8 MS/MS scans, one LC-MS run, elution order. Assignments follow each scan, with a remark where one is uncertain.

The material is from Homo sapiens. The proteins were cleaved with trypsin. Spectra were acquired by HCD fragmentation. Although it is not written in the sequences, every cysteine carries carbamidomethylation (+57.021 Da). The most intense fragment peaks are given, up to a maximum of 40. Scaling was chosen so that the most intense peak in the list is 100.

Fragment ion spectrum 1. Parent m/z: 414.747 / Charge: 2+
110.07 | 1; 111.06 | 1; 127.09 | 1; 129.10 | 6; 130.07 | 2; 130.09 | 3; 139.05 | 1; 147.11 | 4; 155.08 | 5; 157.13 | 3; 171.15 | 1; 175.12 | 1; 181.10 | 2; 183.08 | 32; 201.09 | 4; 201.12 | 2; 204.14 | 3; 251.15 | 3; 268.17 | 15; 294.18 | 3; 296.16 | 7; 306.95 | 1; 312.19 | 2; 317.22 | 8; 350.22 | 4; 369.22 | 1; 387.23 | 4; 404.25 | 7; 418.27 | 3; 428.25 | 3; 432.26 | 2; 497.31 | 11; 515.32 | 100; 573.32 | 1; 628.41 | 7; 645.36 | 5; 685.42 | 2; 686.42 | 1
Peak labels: 147.11: y1, 204.14: y2, 317.22: y3, 418.27: y4, 515.32: y5, 628.41: y6, 685.42: y7, 201.09: b2, 129.10: y1-H2O, 130.09: y1-NH3, 201.12: y4-NH3²⁺, 497.31: y5-H2O, 183.08: b2-H2O, 296.16: b3-H2O, 268.17: int(GIP), 294.18: int(IPT-H2O), 312.19: int(IPT), 369.22: int(GIPT)
Top candidate: [Acetyl]-TGIPTLGK [99%]
Elemental formula: C37H65N9O12
Cleavages seen: 7 of 7

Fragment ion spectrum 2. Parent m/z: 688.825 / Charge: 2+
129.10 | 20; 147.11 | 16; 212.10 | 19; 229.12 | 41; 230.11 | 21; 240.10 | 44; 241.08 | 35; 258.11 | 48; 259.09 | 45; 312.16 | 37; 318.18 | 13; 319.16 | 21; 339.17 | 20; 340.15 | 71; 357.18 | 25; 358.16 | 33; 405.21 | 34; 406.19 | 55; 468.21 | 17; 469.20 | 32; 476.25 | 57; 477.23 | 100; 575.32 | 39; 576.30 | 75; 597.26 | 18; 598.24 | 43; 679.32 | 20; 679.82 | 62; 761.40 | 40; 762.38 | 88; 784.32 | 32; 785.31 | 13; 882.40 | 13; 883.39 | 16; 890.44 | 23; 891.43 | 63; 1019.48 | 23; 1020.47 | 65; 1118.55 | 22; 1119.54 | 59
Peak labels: 147.11: y1, 319.16: y3, 406.19: y4, 477.23: y5, 576.30: y6, 762.38: y7, 891.43: y8, 1020.47: y9, 1119.54: y10, 258.11: b2, 357.18: b3, 129.10: y1-H2O, 240.10: b2-H2O, 241.08: b2-NH3, 339.17: b3-H2O, 340.15: b3-NH3, 468.21: b4-H2O, 469.20: b4-NH3, 597.26: b5-H2O, 598.24: b5-NH3, 784.32: b6-NH3, 882.40: b7-H2O, 883.39: b7-NH3, 230.11: a2, 679.82: prec-H2O²⁺, 229.12: int(EV), 259.09: int(EE), 358.16: int(EVE)
Top candidate: QEVEEWVASGN[Deamidated]K [99%]
Elemental formula: C59H89N15O23
Cleavages seen: 9 of 11

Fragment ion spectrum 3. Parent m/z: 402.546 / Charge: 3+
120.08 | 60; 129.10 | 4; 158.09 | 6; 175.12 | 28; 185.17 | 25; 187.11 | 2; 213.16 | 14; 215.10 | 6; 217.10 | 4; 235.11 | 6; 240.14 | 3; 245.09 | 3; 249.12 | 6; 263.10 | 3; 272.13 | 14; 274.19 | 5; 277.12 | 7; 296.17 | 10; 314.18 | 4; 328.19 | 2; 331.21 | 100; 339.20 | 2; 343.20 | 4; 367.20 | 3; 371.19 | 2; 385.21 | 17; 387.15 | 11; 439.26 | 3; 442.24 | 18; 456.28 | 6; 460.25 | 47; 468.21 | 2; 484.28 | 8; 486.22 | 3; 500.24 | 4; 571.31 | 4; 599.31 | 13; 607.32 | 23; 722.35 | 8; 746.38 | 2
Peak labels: 175.12: y1, 274.19: y2, 331.21: y3, 460.25: y4, 607.32: y5, 722.35: y6, 213.16: b2, 385.21: b4, 484.28: b5, 599.31: b6, 746.38: b7, 158.09: y1-NH3, 314.18: y3-NH3, 442.24: y4-H2O, 367.20: b4-H2O, 185.17: a2, 456.28: a5, 187.11: int(DV-CO), 215.10: int(DV), 235.11: int(DF-CO), 249.12: int(FE-CO), 263.10: int(DF), 272.13: int(VGD), 277.12: int(FE), 371.19: int(VGDV), 387.15: int(GDVD), 120.08: imm(F)
Top candidate: LVGDVDFEGVR [99%]
Elemental formula: C53H84N14O18
Cleavages seen: 8 of 10

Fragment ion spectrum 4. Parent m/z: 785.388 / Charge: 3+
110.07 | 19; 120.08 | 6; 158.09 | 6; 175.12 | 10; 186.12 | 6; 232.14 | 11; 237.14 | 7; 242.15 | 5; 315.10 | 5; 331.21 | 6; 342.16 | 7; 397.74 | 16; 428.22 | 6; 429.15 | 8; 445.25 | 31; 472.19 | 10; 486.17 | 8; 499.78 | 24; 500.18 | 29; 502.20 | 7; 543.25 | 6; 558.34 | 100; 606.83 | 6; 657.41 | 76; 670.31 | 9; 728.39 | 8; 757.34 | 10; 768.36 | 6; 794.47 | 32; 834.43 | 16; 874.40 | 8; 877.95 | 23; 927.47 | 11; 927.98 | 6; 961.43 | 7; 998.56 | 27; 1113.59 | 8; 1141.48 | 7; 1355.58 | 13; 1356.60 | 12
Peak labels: 175.12: y1, 232.14: y2, 331.21: y3, 445.25: y4, 558.34: y5, 657.41: y6, 794.47: y7, 397.74: y7²⁺, 998.56: y9, 499.78: y9²⁺, 1113.59: y10, 606.83: y11²⁺, 728.39: y13²⁺, 834.43: y15²⁺, 877.95: y16²⁺, 158.09: y1-NH3, 237.14: int(HV), 342.16: int(GFH), 110.07: imm(H), 120.08: imm(F)
Top candidate: [Acetyl]-ICNAVSPDKDVDGFHVINVGR [90%]
Elemental formula: C101H160N30O33S
Cleavages seen: 13 of 20

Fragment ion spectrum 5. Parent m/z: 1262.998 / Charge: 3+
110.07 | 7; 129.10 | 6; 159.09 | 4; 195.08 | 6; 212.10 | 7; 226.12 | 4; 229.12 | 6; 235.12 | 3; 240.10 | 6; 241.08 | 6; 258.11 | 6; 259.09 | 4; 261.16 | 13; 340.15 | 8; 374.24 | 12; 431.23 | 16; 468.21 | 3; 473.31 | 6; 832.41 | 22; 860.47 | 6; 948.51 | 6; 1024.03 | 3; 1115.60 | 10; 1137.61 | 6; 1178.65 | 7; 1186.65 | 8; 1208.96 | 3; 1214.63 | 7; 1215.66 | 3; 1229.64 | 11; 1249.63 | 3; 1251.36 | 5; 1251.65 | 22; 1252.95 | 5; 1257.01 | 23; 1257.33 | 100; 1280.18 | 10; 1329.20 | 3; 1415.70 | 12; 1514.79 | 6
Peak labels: 261.16: y2, 374.24: y3, 473.31: y4, 860.47: y7, 1115.60: y10, 1229.64: y11, 1415.70: y13, 1514.79: y14, 1137.61: y21²⁺, 1215.66: y22²⁺, 258.11: b2, 1024.03: b18²⁺, 1186.65: b21²⁺, 129.10: y1-H2O, 240.10: b2-H2O, 241.08: b2-NH3, 340.15: b3-NH3, 468.21: b4-H2O, 1257.01: prec-H2O³⁺, 1257.33: prec-NH3³⁺, 212.10: int(NP), 229.12: int(EV), 235.12: int(PH), 259.09: int(EE), 110.07: imm(H), 159.09: imm(W)
Top candidate: QEVEEWVASGNKRPHLSVILVGENPASHSYVLNK [90%]
Elemental formula: C168H264N48O52
Cleavages seen: 12 of 33

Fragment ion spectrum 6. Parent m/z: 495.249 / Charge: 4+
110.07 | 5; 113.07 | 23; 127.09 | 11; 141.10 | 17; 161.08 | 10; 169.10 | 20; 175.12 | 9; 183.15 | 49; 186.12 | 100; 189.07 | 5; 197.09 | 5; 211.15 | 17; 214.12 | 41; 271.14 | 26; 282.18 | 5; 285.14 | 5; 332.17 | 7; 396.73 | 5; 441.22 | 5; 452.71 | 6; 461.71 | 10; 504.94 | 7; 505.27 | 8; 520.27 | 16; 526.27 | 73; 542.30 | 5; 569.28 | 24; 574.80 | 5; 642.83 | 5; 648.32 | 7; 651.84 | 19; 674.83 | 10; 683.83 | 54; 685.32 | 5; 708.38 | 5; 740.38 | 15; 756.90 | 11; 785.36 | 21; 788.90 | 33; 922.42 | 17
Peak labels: 175.12: y1, 441.22: y3, 569.28: y5, 285.14: y5²⁺, 785.36: y7, 922.42: y8, 461.71: y8²⁺, 574.80: y10²⁺, 648.32: y11²⁺, 683.83: y12²⁺, 740.38: y13²⁺, 788.90: y14²⁺, 526.27: y14³⁺, 214.12: b2, 271.14: b3, 452.71: y8-H2O²⁺, 651.84: y12-CH4SO²⁺, 674.83: y12-H2O²⁺, 708.38: y13-CH4SO²⁺, 756.90: y14-CH4SO²⁺, 197.09: b2-NH3, 186.12: a2, 161.08: int(GM-CO), 183.15: int(PI-CO), 189.07: int(GM), 211.15: int(PI), 282.18: int(PIA), 332.17: int(IAM[Oxidation]), 542.30: int(PIAM[Oxidation]L), 110.07: imm(H)
Top candidate: NVGMPIAM[Oxidation]LLHTDGAHER [99%]
Elemental formula: C83H136N26O26S2
Cleavages seen: 12 of 17

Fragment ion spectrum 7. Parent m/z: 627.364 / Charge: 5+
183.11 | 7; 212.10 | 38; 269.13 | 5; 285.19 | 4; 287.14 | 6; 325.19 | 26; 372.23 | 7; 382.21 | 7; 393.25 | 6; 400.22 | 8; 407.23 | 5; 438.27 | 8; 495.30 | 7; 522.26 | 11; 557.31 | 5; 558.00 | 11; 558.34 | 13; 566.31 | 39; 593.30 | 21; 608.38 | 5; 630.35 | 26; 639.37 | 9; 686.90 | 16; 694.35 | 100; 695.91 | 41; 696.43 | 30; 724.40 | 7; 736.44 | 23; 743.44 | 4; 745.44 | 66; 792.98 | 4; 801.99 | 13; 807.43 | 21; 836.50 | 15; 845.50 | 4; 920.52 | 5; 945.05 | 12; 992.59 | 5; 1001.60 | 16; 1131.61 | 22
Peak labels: 407.23: y3, 522.26: y4, 593.30: y5, 694.35: y6, 807.43: y7, 920.52: y8, 1131.61: y10, 566.31: y10²⁺, 639.37: b11²⁺, 695.91: b12²⁺, 745.44: b13²⁺, 801.99: b14²⁺, 845.50: b15²⁺, 945.05: b18²⁺, 1001.60: b19²⁺, 630.35: y6-CH4SO, 743.44: y7-CH4SO, 557.31: y10-H2O²⁺, 686.90: b12-H2O²⁺, 736.44: b13-H2O²⁺, 792.98: b14-H2O²⁺, 836.50: b15-H2O²⁺, 992.59: b19-H2O²⁺, 212.10: int(PN), 287.14: int(SAAG), 325.19: int(IPN), 382.21: int(GIPN), 438.27: int(IPNL)
Top candidate: EQLKKHTILADIVISAAGIPNLITADM[Oxidation]IK [90%]
Elemental formula: C140H242N36O42S
Cleavages seen: 13 of 28

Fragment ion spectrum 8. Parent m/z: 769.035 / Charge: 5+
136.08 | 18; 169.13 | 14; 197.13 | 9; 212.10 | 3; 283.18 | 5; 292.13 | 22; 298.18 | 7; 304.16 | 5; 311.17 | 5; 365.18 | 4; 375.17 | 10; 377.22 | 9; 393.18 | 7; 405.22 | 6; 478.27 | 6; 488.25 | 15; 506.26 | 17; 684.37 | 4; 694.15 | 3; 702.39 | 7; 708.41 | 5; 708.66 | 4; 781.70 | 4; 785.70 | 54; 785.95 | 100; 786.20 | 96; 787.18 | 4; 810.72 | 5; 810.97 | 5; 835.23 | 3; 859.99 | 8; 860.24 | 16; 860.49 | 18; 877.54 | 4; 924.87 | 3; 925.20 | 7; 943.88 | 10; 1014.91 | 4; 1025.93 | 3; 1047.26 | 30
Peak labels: 304.16: y2, 877.54: y15²⁺, 924.87: y24³⁺, 943.88: y25³⁺, 1014.91: y28³⁺, 292.13: b3, 405.22: b4, 506.26: b5, 702.39: b7, 1047.26: b31³⁺, 488.25: b5-H2O, 684.37: b7-H2O, 377.22: a4, 478.27: a5, 212.10: int(PGG), 298.18: int(TPV), 311.17: int(VPGG), 136.08: imm(Y), 925.20: y24³⁺ 13C
Top candidate: AGYITPVPGGVGPMTVAM[Oxidation]LMKNTIIAAKKVLRLEER [35%]; AGYITPVPGGVGPM[Oxidation]TVAMLMKNTIIAAKKVLRLEER [30%]; AGYITPVPGGVGPMTVAMLM[Oxidation]KNTIIAAKKVLRLEER [30%]
The doubt is over which residue is modified.